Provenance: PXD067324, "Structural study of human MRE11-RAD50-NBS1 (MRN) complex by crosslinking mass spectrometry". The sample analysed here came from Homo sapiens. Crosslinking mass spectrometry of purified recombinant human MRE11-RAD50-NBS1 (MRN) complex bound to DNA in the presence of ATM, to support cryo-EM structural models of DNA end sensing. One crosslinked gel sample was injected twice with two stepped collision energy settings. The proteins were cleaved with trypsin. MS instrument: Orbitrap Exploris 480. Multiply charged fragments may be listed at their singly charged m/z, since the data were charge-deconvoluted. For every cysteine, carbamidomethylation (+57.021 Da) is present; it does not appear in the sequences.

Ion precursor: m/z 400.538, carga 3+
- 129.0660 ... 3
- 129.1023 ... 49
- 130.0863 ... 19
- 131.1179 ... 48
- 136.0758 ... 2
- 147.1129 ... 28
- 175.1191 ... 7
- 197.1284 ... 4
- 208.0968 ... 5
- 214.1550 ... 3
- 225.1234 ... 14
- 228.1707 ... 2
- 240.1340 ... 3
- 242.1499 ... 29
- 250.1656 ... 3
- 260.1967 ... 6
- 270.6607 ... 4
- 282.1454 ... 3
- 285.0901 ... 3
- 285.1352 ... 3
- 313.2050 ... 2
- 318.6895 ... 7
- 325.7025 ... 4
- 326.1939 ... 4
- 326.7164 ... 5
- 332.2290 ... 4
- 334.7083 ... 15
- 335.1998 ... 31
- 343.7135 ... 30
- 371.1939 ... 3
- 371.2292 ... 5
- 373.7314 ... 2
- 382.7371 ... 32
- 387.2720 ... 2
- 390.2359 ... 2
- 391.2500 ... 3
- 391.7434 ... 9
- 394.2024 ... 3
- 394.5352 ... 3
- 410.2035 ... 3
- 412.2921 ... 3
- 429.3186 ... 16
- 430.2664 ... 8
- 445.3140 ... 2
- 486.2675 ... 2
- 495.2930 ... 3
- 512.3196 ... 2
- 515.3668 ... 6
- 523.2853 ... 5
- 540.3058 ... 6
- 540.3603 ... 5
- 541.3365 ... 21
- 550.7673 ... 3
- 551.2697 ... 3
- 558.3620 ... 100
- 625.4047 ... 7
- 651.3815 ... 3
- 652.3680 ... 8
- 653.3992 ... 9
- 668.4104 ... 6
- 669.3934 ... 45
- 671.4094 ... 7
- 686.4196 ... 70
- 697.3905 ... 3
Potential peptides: {"VKEYQM[Dioxidation]ELK": "35%", "another sequence or form": "65%"}
Observed mass: 1198.592 Da
Peak identities:
y1-H2O: 129.1023
y1: 147.1129
y1-NH3: 130.0863
y2: 260.1967
y3-H2O: 371.2292
y8(2+) isotope: 551.2697
precursor-H2O(3+): 394.5352
y8(2+): 550.7673
imm. Y: 136.0758
b2: 228.1707